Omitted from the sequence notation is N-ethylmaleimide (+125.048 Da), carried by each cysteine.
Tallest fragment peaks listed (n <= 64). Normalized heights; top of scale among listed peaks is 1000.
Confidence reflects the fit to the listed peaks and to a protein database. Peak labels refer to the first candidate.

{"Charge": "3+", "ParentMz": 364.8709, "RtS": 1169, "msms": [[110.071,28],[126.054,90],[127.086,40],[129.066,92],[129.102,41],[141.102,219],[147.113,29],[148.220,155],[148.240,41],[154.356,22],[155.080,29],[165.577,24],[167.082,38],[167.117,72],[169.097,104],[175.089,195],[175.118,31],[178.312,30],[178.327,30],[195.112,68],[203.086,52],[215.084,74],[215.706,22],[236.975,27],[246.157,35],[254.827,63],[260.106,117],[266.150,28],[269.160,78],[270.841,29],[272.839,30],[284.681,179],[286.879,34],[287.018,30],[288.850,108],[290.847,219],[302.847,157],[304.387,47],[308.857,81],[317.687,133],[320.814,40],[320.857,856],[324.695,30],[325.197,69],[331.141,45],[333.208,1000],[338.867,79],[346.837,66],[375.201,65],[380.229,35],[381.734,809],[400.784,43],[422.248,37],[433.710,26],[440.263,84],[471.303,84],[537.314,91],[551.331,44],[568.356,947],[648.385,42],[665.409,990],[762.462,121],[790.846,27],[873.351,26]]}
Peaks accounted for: 147.113 = y1; 471.303 = y4; 568.356 = y5; 284.681 = y5++; 665.409 = y6; 333.208 = y6++; 762.462 = y7; 381.734 = y7++; 129.066 = b2; 260.106 = b3; 331.141 = b4; 129.102 = y1-H2O; 551.331 = y5-NH3; 648.385 = y6-NH3; 324.695 = y6-NH3++; 141.102 = internal AP-CO; 167.117 = internal PP-CO; 169.097 = internal AP; 175.089 = internal AM-CO; 195.112 = internal PP; 203.086 = internal AM; 266.150 = internal APP; 325.197 = internal PAR; 422.248 = internal PPAR
Ranked matches:
  GAMAPPPARPK [99%]
PTMs: none
Chemical formula: C48H81N15O12S
Mass error: -0.1 ppm
Bonds covered: 7 of 10
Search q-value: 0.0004
From protein: Uncharacterized protein (FGENESH: predicted gene_5.404, A0A0K3CDK7)
Residues whose order the peaks leave open: G1-A2, A8-P10

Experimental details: Organisms in this study: Yarrowia lipolytica and Rhodotorula toruloides. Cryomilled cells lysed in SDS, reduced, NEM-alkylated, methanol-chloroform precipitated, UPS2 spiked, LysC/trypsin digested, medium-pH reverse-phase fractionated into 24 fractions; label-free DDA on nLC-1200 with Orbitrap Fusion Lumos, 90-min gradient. The sample: strain: IFO0880; material: cells; method: label-free data-dependent acquisition, Orbitrap Fusion Lumos. Proteins were cut into peptides with trypsin. MS2 fragmentation method: HCD.